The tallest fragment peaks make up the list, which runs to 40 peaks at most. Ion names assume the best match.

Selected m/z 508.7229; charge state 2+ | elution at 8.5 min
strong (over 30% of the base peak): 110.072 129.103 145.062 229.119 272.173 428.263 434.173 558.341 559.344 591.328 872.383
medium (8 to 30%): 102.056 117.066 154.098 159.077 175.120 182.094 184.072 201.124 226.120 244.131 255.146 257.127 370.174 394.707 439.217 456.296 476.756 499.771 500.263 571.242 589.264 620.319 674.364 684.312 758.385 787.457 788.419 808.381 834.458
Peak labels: {"434.173": "y(4)", "684.312": "y(6)", "872.383": "y(8)", "145.062": "b(2)", "159.077": "y(2)-CH4SO", "370.174": "y(4)-CH4SO", "620.319": "y(6)-CH4SO", "808.381": "y(8)-CH4SO", "184.072": "b(3)-H2O", "117.066": "a(2)", "110.072": "imm. H"}
ID: GSGMIHPNM(ox)G (0.40)

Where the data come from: Organism(s): Acididesulfobacillus acetoxydans. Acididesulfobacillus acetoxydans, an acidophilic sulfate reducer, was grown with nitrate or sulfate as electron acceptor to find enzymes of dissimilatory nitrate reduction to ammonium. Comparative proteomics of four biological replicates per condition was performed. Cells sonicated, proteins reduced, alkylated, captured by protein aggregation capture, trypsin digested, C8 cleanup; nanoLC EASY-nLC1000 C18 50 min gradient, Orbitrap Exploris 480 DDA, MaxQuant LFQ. Cleavage enzyme: trypsin. Mass spectrometer Orbitrap Exploris 480, fragmentation HCD.